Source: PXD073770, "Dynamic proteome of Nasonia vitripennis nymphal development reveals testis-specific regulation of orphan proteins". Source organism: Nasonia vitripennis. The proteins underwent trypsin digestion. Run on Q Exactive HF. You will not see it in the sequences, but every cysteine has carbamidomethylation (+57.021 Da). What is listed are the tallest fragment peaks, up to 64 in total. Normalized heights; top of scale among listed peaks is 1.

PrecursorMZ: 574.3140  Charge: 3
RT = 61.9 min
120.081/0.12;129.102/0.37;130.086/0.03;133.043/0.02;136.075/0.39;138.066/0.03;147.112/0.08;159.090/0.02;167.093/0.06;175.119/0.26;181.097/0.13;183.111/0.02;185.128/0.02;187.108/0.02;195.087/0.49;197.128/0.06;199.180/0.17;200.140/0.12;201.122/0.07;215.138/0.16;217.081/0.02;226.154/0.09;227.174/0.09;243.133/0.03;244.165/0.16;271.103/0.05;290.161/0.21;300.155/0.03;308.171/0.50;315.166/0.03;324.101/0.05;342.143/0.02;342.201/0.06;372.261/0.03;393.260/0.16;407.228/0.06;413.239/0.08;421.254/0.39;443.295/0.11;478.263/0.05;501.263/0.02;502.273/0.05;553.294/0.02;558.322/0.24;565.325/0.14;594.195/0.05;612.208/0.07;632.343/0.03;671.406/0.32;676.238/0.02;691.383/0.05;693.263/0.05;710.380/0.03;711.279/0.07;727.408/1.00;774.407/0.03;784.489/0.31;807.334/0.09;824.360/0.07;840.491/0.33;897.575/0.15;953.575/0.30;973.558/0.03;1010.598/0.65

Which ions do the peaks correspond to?
147.11 (y1), 244.17 (y2), 372.26 (y3), 443.30 (y4), 558.32 (y5), 671.41 (y6), 784.49 (y7), 897.58 (y8), 324.10 (b2), 612.21 (b5), 711.28 (b6), 824.36 (b7), 129.10 (y1-H2O), 130.09 (y1-NH3), 226.15 (y2-H2O), 594.20 (b5-H2O), 693.26 (b6-H2O), 807.33 (b7-NH3), 300.16 (int. IDA), 315.17 (int. DAK), 342.20 (int. IID), 413.24 (int. IIDA), 133.04 (Imm-C(cam)), 136.08 (Imm-Y)

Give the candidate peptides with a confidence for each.
YCSNSVLIIIDAKPK
How sure: 0.99

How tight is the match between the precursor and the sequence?
Computed m/z 574.3149, giving -1.6 ppm error.